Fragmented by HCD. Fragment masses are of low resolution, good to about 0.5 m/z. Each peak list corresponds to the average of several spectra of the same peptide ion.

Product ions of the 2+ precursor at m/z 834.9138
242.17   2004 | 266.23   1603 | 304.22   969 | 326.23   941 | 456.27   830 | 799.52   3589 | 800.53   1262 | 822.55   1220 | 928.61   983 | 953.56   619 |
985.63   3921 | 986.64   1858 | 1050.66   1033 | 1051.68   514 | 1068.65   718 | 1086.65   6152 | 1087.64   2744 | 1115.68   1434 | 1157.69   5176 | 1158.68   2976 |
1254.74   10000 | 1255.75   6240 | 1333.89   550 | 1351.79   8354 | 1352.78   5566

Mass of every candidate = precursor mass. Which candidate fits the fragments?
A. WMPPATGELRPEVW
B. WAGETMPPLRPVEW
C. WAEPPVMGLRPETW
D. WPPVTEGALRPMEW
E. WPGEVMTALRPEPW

WMPPATGELRPEVW, candidate A. The matched b and y ions number 8 for A, 1 for B, 0 for C, 0 for D and 1 for E.

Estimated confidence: confident
Assigned peaks: y2 304.22 | y6 799.52 | y6 isotope 800.53 | y7 928.61 | y8 985.63 | y8 isotope 986.64 | y9-H2O 1068.65 | y9 1086.65 | y9 isotope 1087.64 | y10 1157.69 | y10 isotope 1158.68 | y11 1254.74 | y11 isotope 1255.75 | y12-H2O 1333.89 | y12 1351.79 | y12 isotope 1352.78